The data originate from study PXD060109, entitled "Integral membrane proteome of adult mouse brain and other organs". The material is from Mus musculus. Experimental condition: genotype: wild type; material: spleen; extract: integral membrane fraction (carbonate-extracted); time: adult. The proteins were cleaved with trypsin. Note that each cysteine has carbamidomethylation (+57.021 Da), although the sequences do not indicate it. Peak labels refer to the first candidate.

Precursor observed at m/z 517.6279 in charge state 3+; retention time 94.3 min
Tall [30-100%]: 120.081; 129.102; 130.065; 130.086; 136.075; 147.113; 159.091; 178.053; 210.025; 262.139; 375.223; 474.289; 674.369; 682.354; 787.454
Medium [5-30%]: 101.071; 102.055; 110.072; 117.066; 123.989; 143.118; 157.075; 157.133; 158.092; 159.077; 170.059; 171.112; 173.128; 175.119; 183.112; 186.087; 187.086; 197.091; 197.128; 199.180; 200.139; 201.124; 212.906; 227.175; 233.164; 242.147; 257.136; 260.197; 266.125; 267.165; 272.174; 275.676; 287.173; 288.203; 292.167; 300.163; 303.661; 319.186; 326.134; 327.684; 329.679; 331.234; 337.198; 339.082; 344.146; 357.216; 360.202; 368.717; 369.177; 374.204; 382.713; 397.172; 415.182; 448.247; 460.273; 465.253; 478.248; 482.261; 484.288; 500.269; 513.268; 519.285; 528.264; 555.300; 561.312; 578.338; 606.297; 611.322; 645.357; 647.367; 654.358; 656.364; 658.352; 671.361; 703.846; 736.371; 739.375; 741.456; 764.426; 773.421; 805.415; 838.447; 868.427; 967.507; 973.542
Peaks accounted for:
* 147.113 = y1 +K
* 260.197 = y2 +L
* 331.234 = y3 +A
* 460.273 = y4 +E
* 674.369 = y6 +S(+27.99)V
* 787.454 = y7 +L
* 973.542 = y8 +W
* 200.139 = b2 +KA
* 337.198 = b3 +H
* 465.253 = b4 +Q
* 578.338 = b5 +L
* 764.426 = b6 +W
* 382.713 = b6^2+
* 129.102 = y1-18
* 130.086 = y1-17
* 656.364 = y6-18
* 183.112 = b2-17
* 319.186 = b3-18
* 561.312 = b5-17
* 374.204 = b6-17^2+
* 326.134 = internal S(+27.99)VE-18
* 344.146 = internal S(+27.99)VE
* 415.182 = internal S(+27.99)VEA
* 101.071 = imm. Q
* 102.055 = imm. E
* 110.072 = imm. H
* 159.091 = imm. W
Plausible peptides: {"KAHQLWLS(+27.99)VEALK": "85%", "anything else": "15%"}
Matched intensity: 35% | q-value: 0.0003 | Protein: MICOS complex subunit Mic60 (Immt, Q8CAQ8) | Protein's organism: Mus musculus | Measured neutral mass: 1549.862 Da